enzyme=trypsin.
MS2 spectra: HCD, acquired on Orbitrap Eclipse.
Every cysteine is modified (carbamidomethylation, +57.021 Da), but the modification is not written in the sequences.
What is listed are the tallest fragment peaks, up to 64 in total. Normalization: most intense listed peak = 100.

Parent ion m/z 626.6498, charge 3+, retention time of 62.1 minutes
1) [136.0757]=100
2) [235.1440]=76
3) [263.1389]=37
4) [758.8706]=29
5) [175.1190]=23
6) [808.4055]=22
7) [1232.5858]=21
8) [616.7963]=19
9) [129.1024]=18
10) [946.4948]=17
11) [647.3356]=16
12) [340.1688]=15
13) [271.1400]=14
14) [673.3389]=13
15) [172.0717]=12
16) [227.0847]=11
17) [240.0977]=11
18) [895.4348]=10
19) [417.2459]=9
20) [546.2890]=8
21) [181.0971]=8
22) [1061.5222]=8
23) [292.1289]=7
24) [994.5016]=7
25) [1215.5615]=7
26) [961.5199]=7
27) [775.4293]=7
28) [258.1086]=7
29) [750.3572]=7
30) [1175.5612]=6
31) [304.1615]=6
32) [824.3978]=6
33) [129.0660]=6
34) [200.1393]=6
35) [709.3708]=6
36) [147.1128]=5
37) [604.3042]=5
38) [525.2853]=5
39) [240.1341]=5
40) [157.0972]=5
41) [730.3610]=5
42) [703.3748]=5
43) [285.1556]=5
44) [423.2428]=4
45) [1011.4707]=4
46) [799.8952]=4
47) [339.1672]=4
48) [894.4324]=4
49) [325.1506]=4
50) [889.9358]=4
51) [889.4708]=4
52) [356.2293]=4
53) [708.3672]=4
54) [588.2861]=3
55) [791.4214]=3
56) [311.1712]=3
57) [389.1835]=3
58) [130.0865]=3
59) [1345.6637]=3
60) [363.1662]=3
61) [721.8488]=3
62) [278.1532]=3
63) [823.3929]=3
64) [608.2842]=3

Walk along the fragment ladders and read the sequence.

Given a precursor m/z of 626.6498 and a charge of 3+, the neutral mass equals 1876.928 Da.

Reading the y ions from the C-terminus, with water plus a proton (19.018) as the start:
y1 175.1190: +156.1012 = R
y2 304.1615: +129.0425 = E
y3 417.2459: +113.0844 = L/I
y4 546.2890: +129.0431 = E
y5 647.3356: +101.0466 = T
y6 775.4293: +128.0937 = K
y7 889.4708: +114.0415 = N
y8 946.4948: +57.0240 = G
y9 1061.5222: +115.0274 = tentatively D
y10 1175.5612: +114.0390 = N
y11 1232.5858: +57.0246 = G
y12 1345.6637: +113.0779 = L/I
The gap from the last y ion to the whole peptide (MH+) is 532.27, which corresponds to an unread stretch

The b series goes from the N-terminus, and its starting value is a proton (1.007):
b2 263.1389: +262.1316 = a gap that may be V + Y (this step gives no order)
b ion 703.3748: +440.2359 = an unread stretch

Across the two ladders, b 263.1389 to the complement of y 1345.6637: 270.14 = a gap that may be N + R (this step gives no order)

Sequence with mass gaps: (262.1316 Da)(270.14 Da)LGN(115.0274 Da)GNKTELER. L is written for L/I.

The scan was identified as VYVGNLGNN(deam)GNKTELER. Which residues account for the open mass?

262.1316: VY, 262.132 by calculation
270.14: VGN, 270.133 by calculation
115.0274: N(deam), 115.027 by calculation
Total: 1876.928 Da calculated, 1876.928 Da from the precursor.

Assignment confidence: confident, 99%
Ions assigned:
129.1024: int(VG-CO)
136.0757: immonium Y
157.0972: int(VG)
172.0717: int(GN)
175.1190: y1
235.1440: a2
263.1389: b2
271.1400: int(VGN)
285.1556: int(GNL)
304.1615: y2
417.2459: y3
546.2890: y4
588.2861: y10²⁺
608.2842: y11-NH3²⁺
616.7963: y11²⁺
647.3356: y5
673.3389: y12²⁺
703.3748: b7
721.8488: y13-NH3²⁺
730.3610: y13²⁺
750.3572: y14-NH3²⁺
758.8706: y14²⁺
775.4293: y6
799.8952: y15-NH3²⁺
808.4055: y15²⁺
889.4708: y7
889.9358: y16²⁺
946.4948: y8
1061.5222: y9
1175.5612: y10
1215.5615: y11-NH3
1232.5858: y11
1345.6637: y12